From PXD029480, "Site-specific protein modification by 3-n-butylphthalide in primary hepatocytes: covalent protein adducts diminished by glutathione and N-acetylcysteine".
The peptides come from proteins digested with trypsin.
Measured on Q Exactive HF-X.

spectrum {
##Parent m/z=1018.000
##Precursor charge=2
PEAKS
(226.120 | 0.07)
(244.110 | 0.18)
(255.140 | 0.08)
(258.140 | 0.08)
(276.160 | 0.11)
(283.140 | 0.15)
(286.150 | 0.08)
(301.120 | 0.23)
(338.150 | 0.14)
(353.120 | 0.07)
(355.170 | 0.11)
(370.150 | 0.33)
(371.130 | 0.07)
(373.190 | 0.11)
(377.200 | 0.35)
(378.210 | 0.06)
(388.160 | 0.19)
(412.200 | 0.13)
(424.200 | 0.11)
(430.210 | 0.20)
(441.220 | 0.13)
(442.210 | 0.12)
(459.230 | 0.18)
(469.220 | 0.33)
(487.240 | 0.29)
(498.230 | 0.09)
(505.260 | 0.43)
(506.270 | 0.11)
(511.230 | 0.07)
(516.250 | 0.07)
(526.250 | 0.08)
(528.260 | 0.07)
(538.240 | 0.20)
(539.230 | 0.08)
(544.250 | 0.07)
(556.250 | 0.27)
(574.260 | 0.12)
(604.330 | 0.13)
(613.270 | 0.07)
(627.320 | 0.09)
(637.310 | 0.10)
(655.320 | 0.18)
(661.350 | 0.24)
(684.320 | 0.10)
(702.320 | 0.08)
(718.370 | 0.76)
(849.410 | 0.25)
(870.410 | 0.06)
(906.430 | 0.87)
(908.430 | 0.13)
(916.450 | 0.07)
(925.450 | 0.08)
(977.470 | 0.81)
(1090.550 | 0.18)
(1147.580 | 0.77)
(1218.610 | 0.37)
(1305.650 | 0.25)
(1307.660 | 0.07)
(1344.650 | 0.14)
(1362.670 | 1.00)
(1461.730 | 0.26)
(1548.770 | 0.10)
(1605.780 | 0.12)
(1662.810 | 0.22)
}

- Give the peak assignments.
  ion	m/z
y2-H2O	258.140
y2	276.160
b3-H2O	355.170
b3	373.190
y3	377.200
internal-WGGS	388.160
b4-H2O	412.200
b4	430.210
b5-H2O	469.220
y4	505.260
b6-H2O	556.250
b6	574.260
y5	604.330
b7-H2O	655.320
y6	661.350
y7	718.370
y8	849.410
b10-H2O	870.410
y9	906.430
y20-NH3^2	916.450
y10	977.470
y11	1090.550
y12	1147.580
y13	1218.610
y14	1305.650
y15-H2O	1344.650
y15	1362.670
y16	1461.730
y17	1548.770
y18	1605.780
y19	1662.810

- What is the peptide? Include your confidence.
  SVWGGSVGSAGLAGMGGVQTEK
Reliability: high

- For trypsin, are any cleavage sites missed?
  Count: 0.

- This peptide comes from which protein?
  Keratin, type I cytoskeletal 18 (Krt18, Q5BJY9), residues 52 to 73.

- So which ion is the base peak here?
  m/z 1362.670 = y15; the last 15 residues (GSAGLAGMGGVQTEK), charge 1+.